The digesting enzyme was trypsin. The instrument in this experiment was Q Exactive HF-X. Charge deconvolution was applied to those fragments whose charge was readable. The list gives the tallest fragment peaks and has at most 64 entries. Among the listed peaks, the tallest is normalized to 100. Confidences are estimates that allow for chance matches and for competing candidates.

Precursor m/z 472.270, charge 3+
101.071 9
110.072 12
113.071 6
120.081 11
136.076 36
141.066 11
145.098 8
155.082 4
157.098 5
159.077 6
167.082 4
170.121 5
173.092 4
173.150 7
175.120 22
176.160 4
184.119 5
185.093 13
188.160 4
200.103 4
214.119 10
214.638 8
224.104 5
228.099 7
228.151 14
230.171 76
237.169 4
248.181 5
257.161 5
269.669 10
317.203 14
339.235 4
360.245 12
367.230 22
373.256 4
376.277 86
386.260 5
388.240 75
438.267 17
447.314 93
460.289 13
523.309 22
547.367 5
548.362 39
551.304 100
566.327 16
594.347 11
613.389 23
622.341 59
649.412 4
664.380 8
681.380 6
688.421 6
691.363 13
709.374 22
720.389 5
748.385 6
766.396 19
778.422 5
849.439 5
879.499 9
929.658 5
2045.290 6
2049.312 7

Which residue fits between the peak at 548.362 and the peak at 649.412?
The gap amounts to 101.050; the matching residue is threonine (T) at residue mass 101.048.

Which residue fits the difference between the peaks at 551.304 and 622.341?
The spacing comes out at 71.037. That corresponds to alanine (A), residue mass 71.037.

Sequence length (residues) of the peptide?
It contains 10 residues.

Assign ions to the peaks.
136.076 [immonium Y]; 141.066 [internal-AS-H2O]; 145.098 [internal-TA-CO]; 155.082 [internal-TA-H2O]; 159.077 [internal-AS]; 173.092 [internal-TA]; 230.171 [tag ion]; 317.203 [b1]; 360.245 [a2]; 376.277 [y1]; 388.240 [b2]; 447.314 [y2]; 523.309 [a3]; 548.362 [y3]; 551.304 [b3]; 594.347 [a4]; 622.341 [b4]; 649.412 [y4]; 681.380 [a5]; 688.421 [y5-H2O]; 691.363 [b5-H2O]; 709.374 [b5]; 748.385 [b6-H2O]; 766.396 [b6]; 849.439 [b7-H2O]

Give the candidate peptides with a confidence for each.
[TMT6plex]-SAYASGTTAK[TMT6plex]
Probability: 99%
Not ruled out: none in contention

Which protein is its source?
Afadin (AFDN, P55196), residues 1187 to 1196.

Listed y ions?
y1, y2, y3 and y4.

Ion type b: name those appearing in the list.
b1, b2, b3, b4, b5 and b6.